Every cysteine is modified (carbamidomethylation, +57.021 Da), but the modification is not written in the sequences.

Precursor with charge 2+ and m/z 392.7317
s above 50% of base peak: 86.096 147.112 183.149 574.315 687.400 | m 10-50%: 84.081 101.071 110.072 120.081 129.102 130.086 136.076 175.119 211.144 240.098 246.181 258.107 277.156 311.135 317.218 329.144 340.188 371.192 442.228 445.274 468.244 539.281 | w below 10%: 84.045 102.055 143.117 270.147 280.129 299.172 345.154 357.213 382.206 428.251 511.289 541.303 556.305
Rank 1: ELPAGVAK (prob. 70%)
Precursor neutral mass: 783.449 Da
Fragment ions: 147.112 -> y1, 317.218 -> y3, 445.274 -> y5, 340.188 -> b3, 468.244 -> b5, 129.102 -> y1-H2O, 130.086 -> y1-NH3, 357.213 -> y4-NH3, 428.251 -> y5-NH3, 102.055 -> a1, 299.172 -> internal AGVA, 84.045 -> Imm-E-H2O, 84.081 -> Imm-K-NH3, 86.096 -> Imm-L/I

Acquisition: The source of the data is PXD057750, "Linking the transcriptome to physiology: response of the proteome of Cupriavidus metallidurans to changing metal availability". Source species: Cupriavidus metallidurans CH34. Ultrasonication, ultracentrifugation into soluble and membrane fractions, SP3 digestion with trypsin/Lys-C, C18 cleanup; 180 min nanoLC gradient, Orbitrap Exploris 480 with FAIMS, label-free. Conditions of this sample: medium: Tris-buffered mineral salt medium with sodium gluconate. Digested with trypsin. Instrument: Orbitrap Exploris 480, HCD.